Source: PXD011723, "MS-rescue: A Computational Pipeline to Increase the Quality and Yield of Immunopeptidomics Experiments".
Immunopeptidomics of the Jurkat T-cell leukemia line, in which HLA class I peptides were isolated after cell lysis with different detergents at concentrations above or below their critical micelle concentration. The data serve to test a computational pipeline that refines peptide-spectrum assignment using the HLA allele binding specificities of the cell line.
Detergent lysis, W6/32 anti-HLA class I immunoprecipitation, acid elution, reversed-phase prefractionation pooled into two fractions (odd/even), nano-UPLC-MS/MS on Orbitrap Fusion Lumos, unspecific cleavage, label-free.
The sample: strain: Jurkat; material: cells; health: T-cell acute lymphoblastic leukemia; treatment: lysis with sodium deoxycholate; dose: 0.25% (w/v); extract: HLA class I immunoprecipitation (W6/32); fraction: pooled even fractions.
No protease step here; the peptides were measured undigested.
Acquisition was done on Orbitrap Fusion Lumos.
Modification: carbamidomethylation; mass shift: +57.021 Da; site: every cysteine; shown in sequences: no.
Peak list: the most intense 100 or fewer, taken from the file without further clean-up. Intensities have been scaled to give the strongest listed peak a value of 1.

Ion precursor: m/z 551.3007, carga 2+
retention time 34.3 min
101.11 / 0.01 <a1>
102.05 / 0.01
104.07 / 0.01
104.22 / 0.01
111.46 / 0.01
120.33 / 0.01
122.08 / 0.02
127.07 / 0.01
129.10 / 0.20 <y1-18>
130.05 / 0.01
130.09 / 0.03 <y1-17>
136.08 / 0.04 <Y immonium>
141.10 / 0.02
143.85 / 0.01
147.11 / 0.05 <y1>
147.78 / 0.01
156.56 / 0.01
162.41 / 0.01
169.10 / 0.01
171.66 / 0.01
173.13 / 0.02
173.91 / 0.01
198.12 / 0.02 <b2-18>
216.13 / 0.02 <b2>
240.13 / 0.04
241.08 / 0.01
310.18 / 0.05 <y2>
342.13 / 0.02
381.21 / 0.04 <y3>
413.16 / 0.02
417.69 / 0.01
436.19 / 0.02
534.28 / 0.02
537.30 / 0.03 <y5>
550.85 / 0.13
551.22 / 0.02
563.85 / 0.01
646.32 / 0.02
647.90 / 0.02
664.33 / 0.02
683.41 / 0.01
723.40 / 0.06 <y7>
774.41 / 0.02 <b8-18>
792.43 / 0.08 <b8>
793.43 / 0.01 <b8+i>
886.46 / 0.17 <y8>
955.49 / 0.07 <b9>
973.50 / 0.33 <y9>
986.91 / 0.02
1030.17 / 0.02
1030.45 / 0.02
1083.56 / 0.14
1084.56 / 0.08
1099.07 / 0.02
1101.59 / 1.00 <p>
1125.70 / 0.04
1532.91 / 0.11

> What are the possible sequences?
KSYSVGVAYK, 99%